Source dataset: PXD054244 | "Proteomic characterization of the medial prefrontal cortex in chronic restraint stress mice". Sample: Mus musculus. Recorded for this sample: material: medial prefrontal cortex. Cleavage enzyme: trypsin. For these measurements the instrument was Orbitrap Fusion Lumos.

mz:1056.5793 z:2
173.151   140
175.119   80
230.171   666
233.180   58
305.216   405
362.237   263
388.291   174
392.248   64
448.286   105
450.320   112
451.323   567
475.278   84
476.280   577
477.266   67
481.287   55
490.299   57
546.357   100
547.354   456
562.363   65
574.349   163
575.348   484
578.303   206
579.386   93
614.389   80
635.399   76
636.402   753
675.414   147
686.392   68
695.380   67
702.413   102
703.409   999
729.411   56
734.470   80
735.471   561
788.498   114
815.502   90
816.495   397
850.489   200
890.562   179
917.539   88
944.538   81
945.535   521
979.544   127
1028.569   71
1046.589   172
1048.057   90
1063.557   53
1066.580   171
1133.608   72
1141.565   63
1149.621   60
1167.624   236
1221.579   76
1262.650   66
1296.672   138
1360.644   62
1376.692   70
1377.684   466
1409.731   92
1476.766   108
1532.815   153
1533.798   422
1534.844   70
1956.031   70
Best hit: (+304.21)-GNVQLETSEDVGQK(+304.21), 0.99
Mods: a TMTpro tag on the N-terminus and a TMTpro tag on K14; Elemental formula: C77[13C]14H152N20[15N]4O32; Monoisotopic mass: 2111.1356 Da; Mass error: +4.0 ppm; Matched intensity: 73%; Cleavages seen: 13 of 13; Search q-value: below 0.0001; Protein match: Inositol-trisphosphate 3-kinase A (Itpka, Q8R071); Species: Mus musculus; Measured neutral mass: 2111.144 Da
Peak identities:
173.151   140 n/a
175.119   80 n/a
230.171   666 n/a
233.180   58 n/a
305.216   405 whole tag
362.237   263 b1
388.291   174 n/a
392.248   64 n/a
448.286   105 a2
450.320   112 n/a
451.323   567 y1
475.278   84 n/a
476.280   577 b2
477.266   67 n/a
481.287   55 n/a
490.299   57 n/a
546.357   100 n/a
547.354   456 a3
562.363   65 y2-NH3
574.349   163 n/a
575.348   484 b3
578.303   206 n/a
579.386   93 y2
614.389   80 n/a
635.399   76 n/a
636.402   753 y3
675.414   147 a4
686.392   68 b4-NH3
695.380   67 n/a
702.413   102 n/a
703.409   999 b4
729.411   56 n/a
734.470   80 n/a
735.471   561 y4
788.498   114 a5
815.502   90 n/a
816.495   397 b5
850.489   200 y5
890.562   179 n/a
917.539   88 a6
944.538   81 n/a
945.535   521 b6
979.544   127 y6
1028.569   71 b7-H2O
1046.589   172 b7
1048.057   90 prec-NH3^2
1063.557   53 n/a
1066.580   171 y7
1133.608   72 b8
1141.565   63 n/a
1149.621   60 y8-H2O
1167.624   236 y8
1221.579   76 n/a
1262.650   66 b9
1296.672   138 y9
1360.644   62 b10-NH3
1376.692   70 n/a
1377.684   466 b10
1409.731   92 y10
1476.766   108 b11
1532.815   153 n/a
1533.798   422 b12
1534.844   70 n/a
1956.031   70 n/a